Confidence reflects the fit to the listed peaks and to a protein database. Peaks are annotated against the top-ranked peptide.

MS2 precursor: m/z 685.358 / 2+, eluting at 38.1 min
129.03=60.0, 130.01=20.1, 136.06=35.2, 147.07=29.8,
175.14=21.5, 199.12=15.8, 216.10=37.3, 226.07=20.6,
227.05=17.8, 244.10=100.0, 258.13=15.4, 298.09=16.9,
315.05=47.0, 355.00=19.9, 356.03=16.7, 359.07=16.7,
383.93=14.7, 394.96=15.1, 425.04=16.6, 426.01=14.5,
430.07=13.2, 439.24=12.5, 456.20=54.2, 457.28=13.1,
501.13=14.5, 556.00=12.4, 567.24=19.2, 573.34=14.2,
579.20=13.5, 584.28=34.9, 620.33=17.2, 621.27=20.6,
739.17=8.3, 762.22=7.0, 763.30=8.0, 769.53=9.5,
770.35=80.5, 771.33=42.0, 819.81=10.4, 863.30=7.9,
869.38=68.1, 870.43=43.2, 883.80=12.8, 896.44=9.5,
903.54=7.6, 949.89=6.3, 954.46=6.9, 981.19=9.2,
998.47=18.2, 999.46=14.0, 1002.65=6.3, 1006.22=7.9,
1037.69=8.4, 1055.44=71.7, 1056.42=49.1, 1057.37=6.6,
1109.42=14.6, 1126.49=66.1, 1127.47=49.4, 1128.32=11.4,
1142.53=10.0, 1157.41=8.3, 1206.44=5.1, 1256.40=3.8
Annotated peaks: 175.14 -> y1, 216.10 -> a2, 226.07 -> b2-H2O, 244.10 -> b2, 298.09 -> b3-NH3, 315.05 -> b3, 355.00 -> b4-NH3, 359.07 -> y3, 439.24 -> y4-NH3, 456.20 -> y4, 457.28 -> y4 13C, 501.13 -> b5, 567.24 -> y5-NH3, 584.28 -> y5, 770.35 -> y7, 771.33 -> y7 13C, 869.38 -> y8, 870.43 -> y8 13C, 998.47 -> y9, 999.46 -> y9 13C, 1055.44 -> y10, 1056.42 -> y10 13C, 1126.49 -> y11, 1127.47 -> y11 13C
First choice: NEAGEVSVQPLAR
Conf.: 99%
Also possible: none
Formula: C57H96N18O21; Intensity explained: 63%; Bonds covered: 9 of 12; Precursor neutral mass: 1368.701 Da; Order not fixed by the main ion series: N1-E2, S7-V8, L11-A12

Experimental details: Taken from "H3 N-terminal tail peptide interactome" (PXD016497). Source organism: Xenopus laevis. Sample conditions: material: egg extract; extract: biotinylated H3.3 N-terminal tail peptide pull-down, streptavidin beads. Proteins were proteolysed with trypsin. Acquisition: HCD on Orbitrap Fusion. Expect fragment mass errors of up to 0.5 m/z.